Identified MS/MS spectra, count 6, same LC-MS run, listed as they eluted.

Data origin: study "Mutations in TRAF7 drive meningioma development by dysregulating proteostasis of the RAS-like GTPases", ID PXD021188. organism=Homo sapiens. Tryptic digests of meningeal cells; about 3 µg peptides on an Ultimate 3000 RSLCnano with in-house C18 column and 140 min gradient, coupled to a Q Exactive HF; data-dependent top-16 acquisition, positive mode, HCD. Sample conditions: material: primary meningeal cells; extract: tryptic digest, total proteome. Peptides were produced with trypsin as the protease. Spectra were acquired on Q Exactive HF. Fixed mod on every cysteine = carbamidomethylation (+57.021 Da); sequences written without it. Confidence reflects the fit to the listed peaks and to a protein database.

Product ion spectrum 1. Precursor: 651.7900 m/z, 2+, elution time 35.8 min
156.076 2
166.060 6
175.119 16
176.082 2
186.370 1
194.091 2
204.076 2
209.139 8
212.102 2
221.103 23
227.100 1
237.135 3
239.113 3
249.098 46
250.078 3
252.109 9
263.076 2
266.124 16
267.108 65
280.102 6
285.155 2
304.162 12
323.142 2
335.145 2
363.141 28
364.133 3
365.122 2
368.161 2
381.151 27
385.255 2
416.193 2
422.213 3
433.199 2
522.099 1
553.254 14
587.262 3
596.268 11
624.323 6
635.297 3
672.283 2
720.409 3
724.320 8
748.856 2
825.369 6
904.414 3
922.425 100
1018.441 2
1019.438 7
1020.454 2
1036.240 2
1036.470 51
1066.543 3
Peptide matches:
1. EHNPTQYEER [99%]
PTMs: none
Chemical formula: C54H79N17O21
Theoretical neutral mass: 1301.5636 Da
From protein: Integrin-linked kinase-associated serine/threonine phosphatase 2C (ILKAP, Q9H0C8)
Residues: 259-268
Assigned peaks:
175.119: y1
212.102: NP internal
239.113: a2
249.098: b2-H2O
252.109: HN internal
267.108: b2
304.162: y2
363.141: b3-H2O
381.151: b3
433.199: y3
587.262: y9++
596.268: y4
724.320: y5
825.369: y6
904.414: y7-H2O
922.425: y7
1018.441: y8-H2O
1019.438: y8-NH3
1036.470: y8

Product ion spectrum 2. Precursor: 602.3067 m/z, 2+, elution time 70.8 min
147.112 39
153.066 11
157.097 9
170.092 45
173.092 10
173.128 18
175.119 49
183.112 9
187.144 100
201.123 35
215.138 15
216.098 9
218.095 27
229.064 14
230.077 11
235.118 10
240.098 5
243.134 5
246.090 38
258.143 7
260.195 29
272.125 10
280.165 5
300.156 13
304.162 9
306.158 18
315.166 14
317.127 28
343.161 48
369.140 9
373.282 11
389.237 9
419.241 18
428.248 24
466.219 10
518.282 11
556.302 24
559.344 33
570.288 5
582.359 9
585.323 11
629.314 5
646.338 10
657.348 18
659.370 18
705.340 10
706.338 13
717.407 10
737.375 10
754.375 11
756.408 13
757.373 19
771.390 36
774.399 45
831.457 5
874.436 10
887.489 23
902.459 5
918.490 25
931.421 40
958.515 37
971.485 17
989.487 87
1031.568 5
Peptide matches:
1. NMAIQQELEK [99%]
PTMs: none
Chemical formula: C50H86N14O18S
Theoretical neutral mass: 1202.5965 Da
From protein: STAM-binding protein (STAMBP, O95630)
Residues: 135-144
Assigned peaks:
147.112: y1
218.095: a2
229.064: b2-NH3
246.090: b2
258.143: y2-H2O
315.166: y5-NH3++
317.127: b3
389.237: y3
518.282: y4
629.314: y5-NH3
646.338: y5
757.373: y6-NH3
774.399: y6
887.489: y7
958.515: y8

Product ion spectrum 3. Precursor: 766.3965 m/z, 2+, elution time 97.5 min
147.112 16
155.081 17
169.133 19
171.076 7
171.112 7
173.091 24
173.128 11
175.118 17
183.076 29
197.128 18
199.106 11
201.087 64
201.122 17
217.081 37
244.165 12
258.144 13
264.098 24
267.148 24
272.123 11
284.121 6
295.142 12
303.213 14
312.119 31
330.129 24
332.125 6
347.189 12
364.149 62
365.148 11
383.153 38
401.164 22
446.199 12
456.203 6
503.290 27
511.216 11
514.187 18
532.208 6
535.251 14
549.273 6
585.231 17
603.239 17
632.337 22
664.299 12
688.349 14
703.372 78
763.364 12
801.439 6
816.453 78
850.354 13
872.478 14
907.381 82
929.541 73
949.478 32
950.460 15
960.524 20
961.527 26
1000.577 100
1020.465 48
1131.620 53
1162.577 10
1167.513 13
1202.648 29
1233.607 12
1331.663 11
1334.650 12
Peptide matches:
1. EAEAMALLAEAERK [99%]
PTMs: none
Chemical formula: C64H110N18O23S
Theoretical neutral mass: 1530.7712 Da
From protein: Alpha-soluble NSF attachment protein (NAPA, P54920)
Residues: 7-20
Assigned peaks:
147.112: y1
173.091: a2
183.076: b2-H2O
201.087: b2
272.123: AEA internal
303.213: y2
312.119: b3-H2O
330.129: b3
332.125: EAM internal
383.153: b4-H2O
401.164: b4
503.290: y4
514.187: b5-H2O
532.208: b5
585.231: b6-H2O
603.239: b6
632.337: y5
703.372: y6
816.453: y7
929.541: y8
1000.577: y9
1131.620: y10
1202.648: y11

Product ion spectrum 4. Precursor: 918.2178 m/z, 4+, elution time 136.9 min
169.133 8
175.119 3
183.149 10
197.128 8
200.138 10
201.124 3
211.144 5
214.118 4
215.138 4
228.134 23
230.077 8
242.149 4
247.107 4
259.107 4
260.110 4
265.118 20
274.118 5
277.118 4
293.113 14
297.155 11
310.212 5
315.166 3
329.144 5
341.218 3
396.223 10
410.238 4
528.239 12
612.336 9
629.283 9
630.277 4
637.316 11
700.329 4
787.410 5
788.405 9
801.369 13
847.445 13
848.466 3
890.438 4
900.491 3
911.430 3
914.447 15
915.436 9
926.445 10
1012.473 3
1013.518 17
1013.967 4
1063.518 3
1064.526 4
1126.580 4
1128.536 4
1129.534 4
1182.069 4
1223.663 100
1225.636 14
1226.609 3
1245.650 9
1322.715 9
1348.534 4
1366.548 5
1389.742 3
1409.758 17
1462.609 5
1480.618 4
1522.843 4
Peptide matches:
1. EYLQCLHFDCLLDGGVINLSVPIVLTATHEDK [90%]
PTMs: only the fixed ones
Chemical formula: C163H257N41O51S2
Theoretical neutral mass: 3668.8219 Da
From protein: Bifunctional 3'-phosphoadenosine 5'-phosphosulfate synthase 1 (PAPSS1, O43252)
Residues: 286-317
Assigned peaks:
169.133: VP-CO internal
183.149: PI-CO internal
197.128: VP internal
200.138: IN-CO internal
201.124: LS internal
211.144: PI internal
214.118: GGV internal
215.138: LT internal
228.134: IN internal
230.077: DGG internal
242.149: LQ internal
265.118: a2
293.113: b2
297.155: NLS-H2O internal
310.212: VPI internal
315.166: NLS internal
329.144: DGGV internal
341.218: INL internal
528.239: y4
612.336: y11++
629.283: y5
700.329: y6
801.369: y7
914.447: y8
1013.518: y9
1126.580: y30+++
1223.663: y11
1322.715: y12
1348.534: b10-H2O
1366.548: b10
1409.758: y13
1462.609: b11-NH3
1522.843: y14

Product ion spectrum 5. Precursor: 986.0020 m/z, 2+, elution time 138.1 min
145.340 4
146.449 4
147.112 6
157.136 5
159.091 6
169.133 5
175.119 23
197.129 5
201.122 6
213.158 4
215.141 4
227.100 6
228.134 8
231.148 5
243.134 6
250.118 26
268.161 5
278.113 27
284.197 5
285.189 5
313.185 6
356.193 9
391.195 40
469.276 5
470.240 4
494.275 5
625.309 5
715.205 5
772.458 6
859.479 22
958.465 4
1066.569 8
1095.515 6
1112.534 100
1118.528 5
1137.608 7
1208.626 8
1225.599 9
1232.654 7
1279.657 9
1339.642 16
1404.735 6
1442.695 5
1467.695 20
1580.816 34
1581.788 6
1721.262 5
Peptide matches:
1. NYIIQNIPGFWMTAFR [99%]
PTMs: none
Chemical formula: C94H135N23O22S
Theoretical neutral mass: 1969.9873 Da
From protein: Testis-specific Y-encoded-like protein 1 (TSPYL1, Q9H0U9)
Residues: 269-284
Assigned peaks:
159.091: imm(W)
175.119: y1
228.134: NI internal
250.118: a2
278.113: b2
356.193: IQN internal
391.195: b3
469.276: IIQN internal
494.275: y4
625.309: y5
859.479: b7
958.465: y7
1095.515: y9-NH3
1112.534: y9
1225.599: y10
1339.642: y11
1467.695: y12
1580.816: y13

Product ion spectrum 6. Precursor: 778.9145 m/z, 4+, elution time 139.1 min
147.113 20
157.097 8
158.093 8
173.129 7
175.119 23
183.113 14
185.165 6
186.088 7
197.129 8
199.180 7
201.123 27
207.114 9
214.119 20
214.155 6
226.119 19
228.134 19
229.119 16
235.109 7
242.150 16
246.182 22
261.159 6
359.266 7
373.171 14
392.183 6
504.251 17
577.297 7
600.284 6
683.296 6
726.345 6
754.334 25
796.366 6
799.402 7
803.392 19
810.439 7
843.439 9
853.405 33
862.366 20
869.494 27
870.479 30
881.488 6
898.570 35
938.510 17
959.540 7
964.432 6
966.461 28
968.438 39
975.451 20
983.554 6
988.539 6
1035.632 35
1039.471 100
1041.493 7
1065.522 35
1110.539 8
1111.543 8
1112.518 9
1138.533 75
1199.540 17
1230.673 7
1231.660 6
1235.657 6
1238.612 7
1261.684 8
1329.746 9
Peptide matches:
1. DDLTTHAVDAVVNAANEDLLHGGGLALALVK [90%]
PTMs: none
Chemical formula: C135H222N38O46
Theoretical neutral mass: 3111.6200 Da
From protein: Protein mono-ADP-ribosyltransferase PARP9 (PARP9, Q8IXQ6)
Residues: 125-155
Assigned peaks:
147.113: y1
158.093: NA-CO internal
186.088: NA internal
201.123: DL-CO internal
214.119: VN internal
228.134: GGL internal
229.119: DL internal
242.150: GLA internal
246.182: y2
359.266: y3
683.296: b6
726.345: a7
754.334: b7
853.405: b8
881.488: y18++
898.570: y10
938.510: y19++
968.438: b9
1035.632: y11
1039.471: b10
1110.539: a11
1111.543: a11 M+1
1138.533: b11